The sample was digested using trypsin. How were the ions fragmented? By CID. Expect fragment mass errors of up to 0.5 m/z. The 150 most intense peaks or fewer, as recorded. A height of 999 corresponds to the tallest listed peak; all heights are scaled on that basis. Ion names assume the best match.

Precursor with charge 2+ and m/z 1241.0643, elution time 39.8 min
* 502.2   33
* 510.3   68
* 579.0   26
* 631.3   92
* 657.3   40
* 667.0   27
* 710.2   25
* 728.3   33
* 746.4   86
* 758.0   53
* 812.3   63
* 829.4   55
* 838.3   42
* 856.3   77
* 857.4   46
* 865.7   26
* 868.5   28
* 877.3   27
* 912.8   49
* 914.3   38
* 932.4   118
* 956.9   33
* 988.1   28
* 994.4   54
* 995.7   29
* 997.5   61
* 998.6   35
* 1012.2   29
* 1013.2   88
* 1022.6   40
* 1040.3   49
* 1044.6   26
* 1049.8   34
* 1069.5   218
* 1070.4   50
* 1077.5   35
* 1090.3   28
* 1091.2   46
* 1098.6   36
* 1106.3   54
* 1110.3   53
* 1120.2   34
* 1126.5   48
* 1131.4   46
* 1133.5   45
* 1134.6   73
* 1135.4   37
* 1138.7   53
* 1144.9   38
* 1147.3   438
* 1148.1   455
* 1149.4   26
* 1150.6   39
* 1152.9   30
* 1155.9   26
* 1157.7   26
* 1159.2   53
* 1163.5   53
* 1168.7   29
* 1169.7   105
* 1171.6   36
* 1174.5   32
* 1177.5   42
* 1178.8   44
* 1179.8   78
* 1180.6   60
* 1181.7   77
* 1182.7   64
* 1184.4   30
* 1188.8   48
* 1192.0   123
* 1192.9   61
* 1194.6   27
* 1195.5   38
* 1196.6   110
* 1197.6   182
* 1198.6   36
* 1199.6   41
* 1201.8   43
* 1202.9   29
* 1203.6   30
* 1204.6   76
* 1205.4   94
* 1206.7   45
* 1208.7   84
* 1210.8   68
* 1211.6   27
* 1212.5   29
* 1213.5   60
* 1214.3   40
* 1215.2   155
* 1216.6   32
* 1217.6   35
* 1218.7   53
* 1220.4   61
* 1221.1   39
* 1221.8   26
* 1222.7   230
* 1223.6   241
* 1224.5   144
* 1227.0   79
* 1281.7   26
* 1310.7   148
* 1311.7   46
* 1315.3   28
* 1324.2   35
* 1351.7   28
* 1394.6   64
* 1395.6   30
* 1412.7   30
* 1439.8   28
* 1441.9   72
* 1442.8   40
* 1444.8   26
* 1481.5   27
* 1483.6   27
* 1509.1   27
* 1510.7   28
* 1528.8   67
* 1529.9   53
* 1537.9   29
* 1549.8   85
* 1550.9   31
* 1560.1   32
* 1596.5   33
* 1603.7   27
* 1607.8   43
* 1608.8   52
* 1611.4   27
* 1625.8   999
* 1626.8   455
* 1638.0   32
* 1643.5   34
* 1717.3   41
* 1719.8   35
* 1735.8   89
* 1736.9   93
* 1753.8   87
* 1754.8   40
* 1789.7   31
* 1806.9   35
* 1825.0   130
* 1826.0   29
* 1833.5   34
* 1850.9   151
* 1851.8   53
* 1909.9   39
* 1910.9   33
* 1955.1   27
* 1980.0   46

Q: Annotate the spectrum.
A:
ion	m/z
y5	502.2
b7-H2O	510.3
y6	631.3
b8	657.3
y7	746.4
b10-H2O	838.3
b10	856.3
b10 13C	857.4
y8	932.4
y18^2+	1013.2
y9	1069.5
y9 13C	1070.4
b13	1171.6
y23-H2O^2+	1196.6
y10	1197.6
y10 13C	1198.6
y23^2+	1205.4
y11	1310.7
y11 13C	1311.7
b15-H2O	1394.6
b15	1412.7
y13-H2O	1510.7
b16	1549.8
b16 13C	1550.9
y14-H2O	1607.8
y14-NH3	1608.8
y14	1625.8
y14 13C	1626.8
b17	1735.8
b17 13C	1736.9
y15	1753.8
y15 13C	1754.8
y16-H2O	1806.9
y16	1825.0
y16 13C	1826.0
b18	1850.9
b18 13C	1851.8

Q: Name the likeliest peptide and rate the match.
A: AAAGGEAEAQPSMLQHWDEQGAAR (99%)